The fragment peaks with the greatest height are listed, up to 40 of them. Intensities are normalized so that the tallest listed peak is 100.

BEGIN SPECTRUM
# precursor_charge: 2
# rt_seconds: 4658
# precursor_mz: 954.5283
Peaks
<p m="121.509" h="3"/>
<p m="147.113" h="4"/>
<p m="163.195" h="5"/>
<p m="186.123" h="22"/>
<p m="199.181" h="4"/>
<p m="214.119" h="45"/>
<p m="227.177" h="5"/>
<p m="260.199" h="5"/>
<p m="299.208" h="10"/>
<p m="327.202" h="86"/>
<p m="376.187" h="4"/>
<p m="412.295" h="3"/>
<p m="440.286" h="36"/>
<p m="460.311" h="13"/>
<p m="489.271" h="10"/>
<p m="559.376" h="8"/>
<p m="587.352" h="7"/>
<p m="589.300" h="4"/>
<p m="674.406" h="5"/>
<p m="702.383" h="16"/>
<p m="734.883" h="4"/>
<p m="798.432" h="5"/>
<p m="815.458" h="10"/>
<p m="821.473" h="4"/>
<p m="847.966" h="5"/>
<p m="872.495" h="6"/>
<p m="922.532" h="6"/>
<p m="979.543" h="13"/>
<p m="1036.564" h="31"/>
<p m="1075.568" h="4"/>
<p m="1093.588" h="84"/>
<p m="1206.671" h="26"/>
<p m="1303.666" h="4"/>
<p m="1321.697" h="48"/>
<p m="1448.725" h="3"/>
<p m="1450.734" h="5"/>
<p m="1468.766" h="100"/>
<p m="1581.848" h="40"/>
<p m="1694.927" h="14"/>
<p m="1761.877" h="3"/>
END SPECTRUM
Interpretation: NVLIFDLGGGTFDVSLLK, 99%
Modified residues: none; Formula: C89H142N20O26; Theoretical neutral mass: 1907.0404 Da; Matched intensity: 97%; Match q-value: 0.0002; Order taken from the database: N1-V2, S15-L16
Assigned peaks: y1 (147.113) | a2 (186.123) | internal-LI-CO (199.181) | b2 (214.119) | internal-LI (227.177) | y2 (260.199) | a3 (299.208) | b3 (327.202) | internal-IFD (376.187) | b4 (440.286) | y4 (460.311) | internal-LIFD (489.271) | y5 (559.376) | b5 (587.352) | y6 (674.406) | b6 (702.383) | y14(2+) (734.883) | b7-NH3 (798.432) | b7 (815.458) | y7 (821.473) | y16(2+) (847.966) | b8 (872.495) | y8 (922.532) | y9 (979.543) | y10 (1036.564) | y11-H2O (1075.568) | y11 (1093.588) | y12 (1206.671) | y13-H2O (1303.666) | y13 (1321.697) | b14 (1448.725) | y14-H2O (1450.734) | y14 (1468.766) | y15 (1581.848) | y16 (1694.927)

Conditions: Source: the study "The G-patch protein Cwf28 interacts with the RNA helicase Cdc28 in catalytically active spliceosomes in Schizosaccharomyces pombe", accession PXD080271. Sample from Schizosaccharomyces pombe. Digested with trypsin. Acquisition: HCD on LTQ Orbitrap Elite.